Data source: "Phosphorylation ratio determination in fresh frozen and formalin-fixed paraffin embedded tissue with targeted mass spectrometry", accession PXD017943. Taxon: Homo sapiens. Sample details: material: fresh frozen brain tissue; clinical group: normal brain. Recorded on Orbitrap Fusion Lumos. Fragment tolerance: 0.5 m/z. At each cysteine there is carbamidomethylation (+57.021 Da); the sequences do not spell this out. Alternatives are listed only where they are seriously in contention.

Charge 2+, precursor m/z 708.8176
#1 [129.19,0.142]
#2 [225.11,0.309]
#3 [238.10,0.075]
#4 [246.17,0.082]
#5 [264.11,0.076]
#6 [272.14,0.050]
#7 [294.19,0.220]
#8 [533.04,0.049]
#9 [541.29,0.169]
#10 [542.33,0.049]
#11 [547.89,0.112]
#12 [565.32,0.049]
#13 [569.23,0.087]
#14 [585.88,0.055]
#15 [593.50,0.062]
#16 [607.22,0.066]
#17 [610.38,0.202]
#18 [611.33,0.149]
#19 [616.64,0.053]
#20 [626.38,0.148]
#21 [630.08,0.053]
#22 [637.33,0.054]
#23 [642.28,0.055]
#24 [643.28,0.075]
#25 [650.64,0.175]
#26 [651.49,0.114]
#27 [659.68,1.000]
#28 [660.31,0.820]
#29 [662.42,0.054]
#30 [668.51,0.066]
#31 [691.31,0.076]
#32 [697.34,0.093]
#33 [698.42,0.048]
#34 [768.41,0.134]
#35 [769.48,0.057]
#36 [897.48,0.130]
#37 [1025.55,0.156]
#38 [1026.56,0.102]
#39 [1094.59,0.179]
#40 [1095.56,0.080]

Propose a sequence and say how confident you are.
SHS[+79.9663]KEAAGPPEAR (prob. 0.98)

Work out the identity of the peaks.
659.68 (precursor-H3PO4++) | 225.11 (b2) | 294.19 (b3-H3PO4) | 1094.59 (y11-H3PO4) | 1025.55 (y10) | 626.38 (y6) | 768.41 (y8) | 897.48 (y9) | 547.89 (y11-H3PO4++) | 1026.56 (y10 isotope) | 697.34 (y7) | 569.23 (y5) | 246.17 (y2) | 1095.56 (y11-H3PO4 isotope) | 769.48 (y8 isotope) | 698.42 (y7 isotope)

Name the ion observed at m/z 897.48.
m/z: 897.48 | Ion: y9 | Description: the last 9 residues (EAAGPPEAR), charge 1+

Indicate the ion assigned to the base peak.
The m/z 659.68 peak is precursor-H3PO4++, meaning the whole peptide after loss of phosphoric acid.

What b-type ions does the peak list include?
b2.